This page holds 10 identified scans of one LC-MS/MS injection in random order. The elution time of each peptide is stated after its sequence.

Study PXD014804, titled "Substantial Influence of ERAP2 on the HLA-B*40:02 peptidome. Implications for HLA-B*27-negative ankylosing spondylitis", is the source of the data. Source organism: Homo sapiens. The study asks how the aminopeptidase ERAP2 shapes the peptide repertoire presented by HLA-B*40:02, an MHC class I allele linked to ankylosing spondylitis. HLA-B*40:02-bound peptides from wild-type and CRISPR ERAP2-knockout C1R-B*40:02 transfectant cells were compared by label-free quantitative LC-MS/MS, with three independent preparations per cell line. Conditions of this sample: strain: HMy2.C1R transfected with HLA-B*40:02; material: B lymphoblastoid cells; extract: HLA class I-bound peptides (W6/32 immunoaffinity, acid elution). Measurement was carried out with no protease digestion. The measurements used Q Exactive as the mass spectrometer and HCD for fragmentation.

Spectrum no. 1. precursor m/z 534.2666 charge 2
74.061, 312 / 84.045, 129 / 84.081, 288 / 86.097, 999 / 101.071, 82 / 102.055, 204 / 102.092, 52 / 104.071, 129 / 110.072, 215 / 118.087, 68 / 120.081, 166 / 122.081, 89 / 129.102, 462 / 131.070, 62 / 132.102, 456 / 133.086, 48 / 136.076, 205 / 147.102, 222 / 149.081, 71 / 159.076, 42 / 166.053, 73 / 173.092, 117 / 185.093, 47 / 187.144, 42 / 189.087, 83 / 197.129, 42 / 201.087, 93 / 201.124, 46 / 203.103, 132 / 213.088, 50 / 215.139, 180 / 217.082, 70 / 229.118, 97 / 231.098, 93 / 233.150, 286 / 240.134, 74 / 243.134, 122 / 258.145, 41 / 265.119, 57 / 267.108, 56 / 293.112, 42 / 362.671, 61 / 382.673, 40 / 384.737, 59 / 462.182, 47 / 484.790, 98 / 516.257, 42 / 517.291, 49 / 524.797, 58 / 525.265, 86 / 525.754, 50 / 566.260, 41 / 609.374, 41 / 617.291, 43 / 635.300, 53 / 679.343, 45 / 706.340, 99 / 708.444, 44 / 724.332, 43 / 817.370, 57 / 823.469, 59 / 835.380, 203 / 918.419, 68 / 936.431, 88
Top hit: KEFETAETL
Conf.: almost certain, 99%
Lower-ranked matches: none
Fragment assignments: 74.061 (T immonium) | 84.045 (E-H2O immonium) | 84.081 (K-NH3 immonium) | 86.097 (L/I immonium) | 102.055 (E immonium) | 120.081 (F immonium) | 132.102 (y1) | 215.139 (y2-H2O) | 233.150 (y2) | 240.134 (b2-H2O) | 258.145 (b2) | 525.265 (precursor-H2O++) | 525.754 (precursor-NH3++) | 617.291 (b5-H2O) | 635.300 (b5) | 706.340 (b6) | 817.370 (b7-H2O) | 835.380 (b7) | 918.419 (b8-H2O) | 936.431 (b8)
RT (min): 49.9

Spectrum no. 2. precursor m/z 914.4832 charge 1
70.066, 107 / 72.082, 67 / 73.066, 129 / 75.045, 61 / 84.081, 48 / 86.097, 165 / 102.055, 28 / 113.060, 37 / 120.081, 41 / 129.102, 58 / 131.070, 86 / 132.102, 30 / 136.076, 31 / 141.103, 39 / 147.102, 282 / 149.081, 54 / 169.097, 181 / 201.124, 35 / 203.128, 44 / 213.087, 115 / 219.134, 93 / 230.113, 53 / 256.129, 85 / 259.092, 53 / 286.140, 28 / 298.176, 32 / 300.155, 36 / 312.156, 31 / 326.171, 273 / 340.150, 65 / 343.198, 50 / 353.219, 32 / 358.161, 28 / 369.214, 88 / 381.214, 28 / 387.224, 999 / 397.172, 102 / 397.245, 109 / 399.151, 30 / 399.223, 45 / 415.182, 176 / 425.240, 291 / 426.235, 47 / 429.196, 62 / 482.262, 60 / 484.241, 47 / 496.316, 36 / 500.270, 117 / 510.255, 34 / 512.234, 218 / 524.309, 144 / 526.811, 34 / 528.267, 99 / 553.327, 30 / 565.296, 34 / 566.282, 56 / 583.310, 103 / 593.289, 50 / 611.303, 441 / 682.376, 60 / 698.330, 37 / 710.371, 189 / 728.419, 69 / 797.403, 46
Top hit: GEPDLVVSV
Conf.: highly likely, 95%
Lower-ranked matches: none
Fragment assignments: 70.066 (P immonium) | 72.082 (V immonium) | 86.097 (L/I immonium) | 102.055 (E immonium) | 256.129 (a3) | 326.171 (int. PDL) | 399.151 (b4) | 425.240 (int. PDLV) | 484.241 (a5) | 512.234 (b5) | 524.309 (int. PDLVV) | 583.310 (a6) | 593.289 (b6-H2O) | 611.303 (b6) | 682.376 (a7) | 710.371 (b7) | 728.419 (y7) | 797.403 (b8)
Looks chimeric with: EEVGIPASL, charge 1, m/z 914.48; its peaks: 132.102 (y1) | 219.134 (y2) | 259.092 (b2) | 358.161 (b3) | 387.224 (y4) | 415.182 (b4) | 528.267 (b5)
RT (min): 76.1

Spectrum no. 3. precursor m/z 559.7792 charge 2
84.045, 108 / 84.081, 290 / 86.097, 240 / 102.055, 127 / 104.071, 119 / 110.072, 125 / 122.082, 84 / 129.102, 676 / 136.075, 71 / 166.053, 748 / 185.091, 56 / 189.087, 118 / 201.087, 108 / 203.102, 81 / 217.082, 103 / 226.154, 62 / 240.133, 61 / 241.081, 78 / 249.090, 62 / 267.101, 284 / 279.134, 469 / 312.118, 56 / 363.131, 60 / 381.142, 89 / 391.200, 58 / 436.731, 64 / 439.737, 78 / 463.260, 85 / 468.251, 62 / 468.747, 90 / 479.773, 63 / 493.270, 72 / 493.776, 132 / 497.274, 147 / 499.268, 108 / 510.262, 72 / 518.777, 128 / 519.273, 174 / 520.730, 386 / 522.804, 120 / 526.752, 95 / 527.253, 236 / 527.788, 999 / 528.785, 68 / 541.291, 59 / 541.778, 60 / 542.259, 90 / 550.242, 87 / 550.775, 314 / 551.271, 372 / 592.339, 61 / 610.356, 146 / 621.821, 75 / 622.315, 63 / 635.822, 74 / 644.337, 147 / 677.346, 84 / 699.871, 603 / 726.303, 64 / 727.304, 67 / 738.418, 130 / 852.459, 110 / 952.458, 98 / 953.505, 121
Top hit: [-17.0265]-QEKKLQNTM[+15.9949]
Conf.: almost certain, 99%
Lower-ranked matches: none
Fragment assignments: 84.045 (a1) | 84.081 (K-NH3 immonium) | 86.097 (L/I immonium) | 102.055 (E immonium) | 166.053 (y1) | 203.102 (y2-CH4SO) | 240.133 (b4-H2O++) | 241.081 (b2) | 249.090 (y2-H2O) | 267.101 (y2) | 363.131 (y3-H2O) | 381.142 (y3) | 439.737 (y7++) | 468.251 (b8-H2O++) | 468.747 (b8-NH3++) | 497.274 (b4) | 550.775 (precursor-H2O++) | 551.271 (precursor-NH3++) | 592.339 (b5-H2O) | 610.356 (b5) | 738.418 (b6) | 852.459 (b7) | 953.505 (b8)
RT (min): 21.7

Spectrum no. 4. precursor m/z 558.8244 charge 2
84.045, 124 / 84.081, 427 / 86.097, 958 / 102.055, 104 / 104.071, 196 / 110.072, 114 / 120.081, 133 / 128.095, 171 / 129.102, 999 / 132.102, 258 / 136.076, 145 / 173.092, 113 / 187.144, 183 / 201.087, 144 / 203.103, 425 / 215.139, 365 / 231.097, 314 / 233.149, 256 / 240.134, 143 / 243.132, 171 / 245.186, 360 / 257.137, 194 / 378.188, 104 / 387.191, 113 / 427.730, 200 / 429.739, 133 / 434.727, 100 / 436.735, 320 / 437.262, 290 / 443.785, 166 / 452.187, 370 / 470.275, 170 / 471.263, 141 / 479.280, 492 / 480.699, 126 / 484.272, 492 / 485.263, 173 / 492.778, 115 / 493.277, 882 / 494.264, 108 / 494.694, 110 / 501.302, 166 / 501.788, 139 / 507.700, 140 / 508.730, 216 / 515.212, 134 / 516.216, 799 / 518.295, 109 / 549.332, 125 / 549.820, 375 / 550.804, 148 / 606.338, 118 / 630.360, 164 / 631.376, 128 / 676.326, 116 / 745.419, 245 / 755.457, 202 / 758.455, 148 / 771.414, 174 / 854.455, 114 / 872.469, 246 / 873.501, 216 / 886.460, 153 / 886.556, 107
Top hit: TEKKHFTIL
Conf.: almost certain, 99%
Lower-ranked matches: none
Fragment assignments: 84.045 (E-H2O immonium) | 84.081 (K-NH3 immonium) | 86.097 (L/I immonium) | 102.055 (E immonium) | 110.072 (H immonium) | 120.081 (F immonium) | 132.102 (y1) | 203.103 (a2) | 231.097 (b2) | 245.186 (y2) | 427.730 (b7-H2O++) | 436.735 (b7++) | 484.272 (b8-H2O++) | 493.277 (b8++) | 549.820 (precursor-H2O++) | 606.338 (b5-H2O) | 630.360 (y5) | 758.455 (y6) | 771.414 (b6) | 854.455 (b7-H2O) | 872.469 (b7) | 886.556 (y7)
RT (min): 43.2

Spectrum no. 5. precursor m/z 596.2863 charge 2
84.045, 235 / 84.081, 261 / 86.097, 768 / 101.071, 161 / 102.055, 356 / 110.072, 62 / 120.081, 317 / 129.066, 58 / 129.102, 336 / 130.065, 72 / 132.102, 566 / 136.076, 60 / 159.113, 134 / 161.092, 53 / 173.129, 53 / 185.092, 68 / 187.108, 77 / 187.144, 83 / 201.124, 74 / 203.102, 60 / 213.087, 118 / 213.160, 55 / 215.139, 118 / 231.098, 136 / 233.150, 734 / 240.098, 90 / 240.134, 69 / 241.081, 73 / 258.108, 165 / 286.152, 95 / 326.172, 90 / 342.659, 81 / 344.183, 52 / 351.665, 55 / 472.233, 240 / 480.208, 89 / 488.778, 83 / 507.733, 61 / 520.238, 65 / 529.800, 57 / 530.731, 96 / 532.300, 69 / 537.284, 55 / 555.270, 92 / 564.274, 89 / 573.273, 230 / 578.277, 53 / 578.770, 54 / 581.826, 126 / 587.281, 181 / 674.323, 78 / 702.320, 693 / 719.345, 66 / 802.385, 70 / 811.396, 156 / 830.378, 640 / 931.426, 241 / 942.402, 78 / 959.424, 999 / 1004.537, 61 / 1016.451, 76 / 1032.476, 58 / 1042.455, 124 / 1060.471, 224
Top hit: REWTEQETL
Conf.: almost certain, 99%
Lower-ranked matches: none
Fragment assignments: 84.045 (E-H2O immonium) | 86.097 (L/I immonium) | 101.071 (Q immonium) | 102.055 (E immonium) | 132.102 (y1) | 203.102 (int. TE-CO) | 213.087 (int. TE-H2O) | 215.139 (y2-H2O) | 231.098 (int. TE) | 233.150 (y2) | 240.098 (int. EQ-H2O) | 258.108 (int. EQ) | 286.152 (b2) | 342.659 (b5-H2O++) | 344.183 (y3-H2O) | 351.665 (b5++) | 472.233 (b3) | 480.208 (b7++) | 530.731 (b8++) | 555.270 (b4-H2O) | 573.273 (b4) | 587.281 (precursor-H2O++) | 674.323 (a5) | 702.320 (b5) | 802.385 (a6) | 830.378 (b6) | 931.426 (a7) | 942.402 (b7-NH3) | 959.424 (b7) | 1032.476 (a8) | 1042.455 (b8-H2O) | 1060.471 (b8)
RT (min): 53.7

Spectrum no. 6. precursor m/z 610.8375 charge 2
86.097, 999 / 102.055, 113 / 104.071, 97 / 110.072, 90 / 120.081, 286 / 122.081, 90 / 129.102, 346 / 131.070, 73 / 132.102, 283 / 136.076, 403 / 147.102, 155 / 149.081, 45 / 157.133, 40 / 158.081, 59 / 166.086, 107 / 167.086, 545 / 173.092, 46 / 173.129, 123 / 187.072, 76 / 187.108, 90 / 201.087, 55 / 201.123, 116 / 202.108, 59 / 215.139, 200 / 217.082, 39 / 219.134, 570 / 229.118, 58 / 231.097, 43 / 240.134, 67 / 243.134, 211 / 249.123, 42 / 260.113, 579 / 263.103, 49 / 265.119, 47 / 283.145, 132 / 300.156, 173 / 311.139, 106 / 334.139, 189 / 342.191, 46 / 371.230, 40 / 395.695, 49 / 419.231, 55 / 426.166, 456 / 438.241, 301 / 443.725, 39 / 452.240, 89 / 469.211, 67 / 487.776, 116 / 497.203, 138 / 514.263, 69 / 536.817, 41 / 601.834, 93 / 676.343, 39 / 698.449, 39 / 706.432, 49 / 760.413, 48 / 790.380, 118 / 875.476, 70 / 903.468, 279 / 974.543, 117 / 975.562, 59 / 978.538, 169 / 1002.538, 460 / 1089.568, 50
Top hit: LENYRNLVSL
Conf.: almost certain, 99%
Lower-ranked matches: none
Fragment assignments: 86.097 (L/I immonium) | 102.055 (E immonium) | 132.102 (y1) | 136.076 (Y immonium) | 187.108 (int. VS) | 201.123 (y2-H2O) | 215.139 (a2) | 219.134 (y2) | 243.134 (b2) | 395.695 (b6++) | 443.725 (b7-NH3++) | 452.240 (b7++) | 601.834 (precursor-H2O++) | 676.343 (b5) | 790.380 (b6) | 875.476 (a7) | 903.468 (b7) | 974.543 (a8) | 978.538 (y8) | 1002.538 (b8) | 1089.568 (b9)
RT (min): 77.2

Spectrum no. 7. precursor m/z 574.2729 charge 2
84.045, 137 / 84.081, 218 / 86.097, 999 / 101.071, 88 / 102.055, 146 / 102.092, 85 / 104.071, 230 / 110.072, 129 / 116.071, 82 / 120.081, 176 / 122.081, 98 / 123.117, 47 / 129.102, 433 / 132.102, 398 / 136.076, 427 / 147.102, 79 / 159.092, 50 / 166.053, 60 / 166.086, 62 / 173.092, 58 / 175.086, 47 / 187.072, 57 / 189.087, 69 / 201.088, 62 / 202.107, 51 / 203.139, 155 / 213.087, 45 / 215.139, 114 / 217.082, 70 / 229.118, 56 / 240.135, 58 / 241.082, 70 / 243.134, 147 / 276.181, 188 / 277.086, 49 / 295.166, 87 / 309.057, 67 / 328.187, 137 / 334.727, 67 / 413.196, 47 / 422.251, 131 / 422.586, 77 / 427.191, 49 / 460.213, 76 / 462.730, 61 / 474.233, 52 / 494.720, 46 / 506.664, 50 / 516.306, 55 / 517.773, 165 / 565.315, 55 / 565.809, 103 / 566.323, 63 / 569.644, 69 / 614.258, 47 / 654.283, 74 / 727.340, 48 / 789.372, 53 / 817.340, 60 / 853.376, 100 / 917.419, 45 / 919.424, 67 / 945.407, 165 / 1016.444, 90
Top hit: [-17.0265]-QEEQRYQAL
Conf.: almost certain, 99%
Lower-ranked matches: none
Fragment assignments: 84.045 (a1) | 86.097 (L/I immonium) | 101.071 (Q immonium) | 102.055 (E immonium) | 132.102 (y1) | 136.076 (Y immonium) | 203.139 (y2) | 213.087 (a2) | 241.082 (b2) | 654.283 (b5) | 817.340 (b6) | 945.407 (b7) | 1016.444 (b8)
RT (min): 54.8

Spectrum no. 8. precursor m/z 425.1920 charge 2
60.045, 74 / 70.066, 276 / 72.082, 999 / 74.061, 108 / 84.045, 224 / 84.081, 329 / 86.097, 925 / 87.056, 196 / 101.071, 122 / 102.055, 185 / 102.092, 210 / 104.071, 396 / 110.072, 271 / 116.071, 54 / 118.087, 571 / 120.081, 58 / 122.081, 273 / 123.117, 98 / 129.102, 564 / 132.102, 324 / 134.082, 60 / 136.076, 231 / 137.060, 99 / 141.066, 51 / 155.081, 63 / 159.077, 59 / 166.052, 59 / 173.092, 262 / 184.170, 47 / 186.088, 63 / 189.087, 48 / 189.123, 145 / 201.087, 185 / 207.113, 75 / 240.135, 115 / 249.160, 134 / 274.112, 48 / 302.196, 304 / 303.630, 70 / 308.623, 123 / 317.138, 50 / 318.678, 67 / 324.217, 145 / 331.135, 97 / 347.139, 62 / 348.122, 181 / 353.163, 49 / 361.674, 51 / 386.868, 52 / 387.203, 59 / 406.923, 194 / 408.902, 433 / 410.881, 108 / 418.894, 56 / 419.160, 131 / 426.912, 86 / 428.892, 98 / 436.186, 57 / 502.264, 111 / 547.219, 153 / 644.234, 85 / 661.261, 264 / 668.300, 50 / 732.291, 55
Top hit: AEM[+15.9949]AQNAV
Conf.: almost certain, 99%
Lower-ranked matches: none
Fragment assignments: 72.082 (V immonium) | 84.045 (E-H2O immonium) | 87.056 (N immonium) | 101.071 (Q immonium) | 102.055 (E immonium) | 118.087 (y1) | 173.092 (a2) | 189.123 (y2) | 201.087 (b2) | 347.139 (int. M[+15.9949]AQ) | 348.122 (b3) | 419.160 (b4) | 502.264 (y5) | 547.219 (b5) | 644.234 (b6-NH3) | 661.261 (b6) | 668.300 (b7-CH4SO) | 732.291 (b7)
RT (min): 24.4

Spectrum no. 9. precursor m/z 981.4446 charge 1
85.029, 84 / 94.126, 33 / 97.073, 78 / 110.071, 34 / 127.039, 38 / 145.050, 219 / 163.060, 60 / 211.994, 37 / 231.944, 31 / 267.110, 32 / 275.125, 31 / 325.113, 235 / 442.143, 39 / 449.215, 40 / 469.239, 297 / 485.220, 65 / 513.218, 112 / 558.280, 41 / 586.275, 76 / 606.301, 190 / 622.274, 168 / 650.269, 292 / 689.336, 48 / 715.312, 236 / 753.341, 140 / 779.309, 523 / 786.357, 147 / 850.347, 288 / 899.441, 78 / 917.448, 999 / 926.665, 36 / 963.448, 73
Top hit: VEM[+15.9949]HHEAL
Conf.: almost certain, 99%
Lower-ranked matches: none
Fragment assignments: 110.071 (H immonium) | 267.110 (int. HE) | 275.125 (int. HH) | 449.215 (b4-CH4SO) | 469.239 (y4) | 485.220 (a4) | 513.218 (b4) | 586.275 (b5-CH4SO) | 606.301 (y5) | 622.274 (a5) | 650.269 (b5) | 689.336 (y6-CH4SO) | 715.312 (b6-CH4SO) | 753.341 (y6) | 779.309 (b6) | 850.347 (b7) | 917.448 (precursor-CH4SO) | 963.448 (precursor-H2O)
RT (min): 21.6

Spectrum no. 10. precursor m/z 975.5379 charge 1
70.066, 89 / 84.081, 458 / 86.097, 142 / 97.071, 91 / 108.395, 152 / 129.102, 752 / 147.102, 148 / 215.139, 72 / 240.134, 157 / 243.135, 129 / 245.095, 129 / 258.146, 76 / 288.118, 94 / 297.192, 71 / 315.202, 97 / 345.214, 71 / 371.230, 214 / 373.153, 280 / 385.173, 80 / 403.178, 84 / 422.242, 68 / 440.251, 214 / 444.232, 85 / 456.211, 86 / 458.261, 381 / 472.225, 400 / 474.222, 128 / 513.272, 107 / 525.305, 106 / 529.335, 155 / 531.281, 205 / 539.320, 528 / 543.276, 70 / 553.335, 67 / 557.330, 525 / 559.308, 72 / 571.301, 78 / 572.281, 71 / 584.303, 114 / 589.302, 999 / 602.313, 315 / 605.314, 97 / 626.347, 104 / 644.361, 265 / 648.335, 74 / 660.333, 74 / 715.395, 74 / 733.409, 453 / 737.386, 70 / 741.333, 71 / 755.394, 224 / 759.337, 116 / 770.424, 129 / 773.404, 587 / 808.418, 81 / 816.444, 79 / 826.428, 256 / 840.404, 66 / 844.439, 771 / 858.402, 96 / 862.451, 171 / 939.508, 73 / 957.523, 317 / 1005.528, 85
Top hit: IEKSVSEAL
Conf.: almost certain, 99%
Lower-ranked matches: none
Fragment assignments: 84.081 (K-NH3 immonium) | 86.097 (L/I immonium) | 215.139 (a2) | 240.134 (int. EK-H2O) | 243.135 (b2) | 258.146 (int. EK) | 288.118 (int. SEA) | 297.192 (int. KSV-H2O) | 315.202 (int. KSV) | 371.230 (b3) | 440.251 (b4-H2O) | 458.261 (b4) | 529.335 (a5) | 539.320 (b5-H2O) | 557.330 (b5) | 605.314 (y6) | 626.347 (b6-H2O) | 644.361 (b6) | 715.395 (y7-H2O) | 733.409 (y7) | 755.394 (b7-H2O) | 773.404 (b7) | 816.444 (a8) | 826.428 (b8-H2O) | 844.439 (b8) | 862.451 (y8) | 957.523 (precursor-H2O)
RT (min): 44.0